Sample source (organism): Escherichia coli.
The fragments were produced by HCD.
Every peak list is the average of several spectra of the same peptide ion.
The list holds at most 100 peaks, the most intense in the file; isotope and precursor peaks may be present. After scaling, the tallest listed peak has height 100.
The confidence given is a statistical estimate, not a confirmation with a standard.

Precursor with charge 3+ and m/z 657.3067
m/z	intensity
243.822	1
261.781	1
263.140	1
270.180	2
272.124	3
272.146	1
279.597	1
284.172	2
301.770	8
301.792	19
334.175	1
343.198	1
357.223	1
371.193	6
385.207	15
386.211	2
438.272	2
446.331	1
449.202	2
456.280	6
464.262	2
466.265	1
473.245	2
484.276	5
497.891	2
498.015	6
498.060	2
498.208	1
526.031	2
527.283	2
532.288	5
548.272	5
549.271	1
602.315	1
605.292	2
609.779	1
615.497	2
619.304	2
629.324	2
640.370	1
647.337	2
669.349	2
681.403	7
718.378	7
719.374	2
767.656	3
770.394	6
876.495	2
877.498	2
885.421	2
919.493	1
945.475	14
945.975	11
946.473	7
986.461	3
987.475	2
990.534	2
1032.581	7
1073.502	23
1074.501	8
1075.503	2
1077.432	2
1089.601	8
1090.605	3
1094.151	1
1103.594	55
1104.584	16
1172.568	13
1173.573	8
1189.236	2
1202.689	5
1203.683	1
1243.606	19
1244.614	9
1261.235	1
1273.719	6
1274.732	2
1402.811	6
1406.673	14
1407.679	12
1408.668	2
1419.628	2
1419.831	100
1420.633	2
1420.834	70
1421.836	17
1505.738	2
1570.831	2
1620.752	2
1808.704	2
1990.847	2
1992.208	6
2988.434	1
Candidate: LGVDVY(+79.97)AVSTDTHFTHK - probable, 90% / LGVDVYAVS(+79.97)TDTHFTHK - outside chance, 5%
Modifications: phosphorylation on Y6 | Matched intensity: 23% | From protein: Alkyl hydroperoxide reductase C (ahpC, P0AE08) | Position in protein: 64-80
Fragment ions, assuming the first: 284.172 [y(2)], 532.288 [y(4)], 669.349 [y(5)], 770.394 [y(6)], 885.421 [y(7)], 986.461 [y(8)], 1073.502 [y(9)], 1172.568 [y(10)], 1243.606 [y(11)], 270.180 [b(3)], 385.207 [b(4)], 484.276 [b(5)], 466.265 [b(5)-H2O], 456.280 [a(5)], 272.124 [internal GVD], 371.193 [internal GVDV], 386.211 [b(4) M+1], 987.475 [y(8) M+1], 1074.501 [y(9) M+1], 1075.503 [y(9) M+2], 1173.573 [y(10) M+1], 1244.614 [y(11) M+1]